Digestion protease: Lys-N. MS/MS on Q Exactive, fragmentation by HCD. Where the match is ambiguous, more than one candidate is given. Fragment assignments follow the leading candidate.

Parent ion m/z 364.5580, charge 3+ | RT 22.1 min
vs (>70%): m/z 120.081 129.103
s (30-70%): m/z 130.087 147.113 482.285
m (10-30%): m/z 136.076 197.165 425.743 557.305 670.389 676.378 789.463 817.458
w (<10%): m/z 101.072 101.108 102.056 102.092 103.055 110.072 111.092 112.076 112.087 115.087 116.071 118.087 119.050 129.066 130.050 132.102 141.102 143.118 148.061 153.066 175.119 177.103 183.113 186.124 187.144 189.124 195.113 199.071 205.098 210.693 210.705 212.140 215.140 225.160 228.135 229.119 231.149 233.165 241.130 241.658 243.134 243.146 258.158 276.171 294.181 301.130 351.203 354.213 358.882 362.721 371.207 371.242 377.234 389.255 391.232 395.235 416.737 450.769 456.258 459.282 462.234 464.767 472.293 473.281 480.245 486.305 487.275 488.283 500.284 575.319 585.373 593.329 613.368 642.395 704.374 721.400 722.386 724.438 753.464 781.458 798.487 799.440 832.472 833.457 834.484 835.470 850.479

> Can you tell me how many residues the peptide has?
Residue count: 9.

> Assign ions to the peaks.
y1	147.113
y2	294.181
y3	351.203
y4	480.245
y5	593.329
y7	850.479
y7(2+)	425.743
y8(2+)	482.285
b7	798.487
b8(2+)	473.281
y1-H2O	129.103
y1-NH3	130.087
y2-H2O	276.171
y4-H2O	462.234
y5-H2O	575.319
y7-H2O	832.472
y7-NH3	833.457
y7-H2O(2+)	416.737
b2-NH3	225.160
b4-NH3(2+)	241.658
b6-NH3	724.438
b6-NH3(2+)	362.721
b7-NH3	781.458
b7-NH3(2+)	391.232
b8-NH3(2+)	464.767
a1	101.108
p-NH3(3+)	358.882
int. GF-CO	177.103
int. IT-CO	187.144
int. GF	205.098
int. IT	215.140
int. IE	243.134
int. TR	258.158
int. ITR	371.242
int. RIEG	456.258
int. TRIE	500.284
imm(E)	102.056
imm(R-NH3)	112.087
imm(F)	120.081

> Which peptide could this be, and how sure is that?
KITRIEGFK [99%]

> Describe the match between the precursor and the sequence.
Computed m/z 364.5572, giving +2.1 ppm error.

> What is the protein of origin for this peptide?
Uncharacterized protein (BOX15_Mlig003433g1, A0A267EUT6), residues 196 to 204 (shared; other genes: 1).

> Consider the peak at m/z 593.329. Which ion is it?
The peak at m/z 593.329 is assigned to y5, which represents the last 5 residues (IEGFK), charge 1+.

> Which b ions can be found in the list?
b7 and b8.